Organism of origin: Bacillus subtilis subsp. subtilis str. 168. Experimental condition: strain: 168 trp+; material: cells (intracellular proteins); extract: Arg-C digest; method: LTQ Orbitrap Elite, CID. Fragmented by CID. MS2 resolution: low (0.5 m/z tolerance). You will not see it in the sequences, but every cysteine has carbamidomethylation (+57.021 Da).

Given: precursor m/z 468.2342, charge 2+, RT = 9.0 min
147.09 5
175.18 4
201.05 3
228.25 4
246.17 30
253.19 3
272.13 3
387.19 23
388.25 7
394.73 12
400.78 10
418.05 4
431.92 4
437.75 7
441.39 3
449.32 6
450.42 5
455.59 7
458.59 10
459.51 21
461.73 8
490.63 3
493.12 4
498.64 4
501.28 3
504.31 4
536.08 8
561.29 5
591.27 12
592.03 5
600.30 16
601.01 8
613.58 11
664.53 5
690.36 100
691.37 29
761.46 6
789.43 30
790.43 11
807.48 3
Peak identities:
690.36	b6
246.17	y2
789.43	b7
691.37	b6 13C
459.51	prec-18(2+)
790.43	b7 13C
561.29	b5
147.09	y1
228.25	y2-18
504.31	b4
272.13	b2
Peptide candidates:
1. RDTMGEVK 98%
Modified residues: none
Formula: C37H66N12O14S
Intensity explained: 54%
Neutral mass: 934.454 Da
Specificity: one end was not made by the enzyme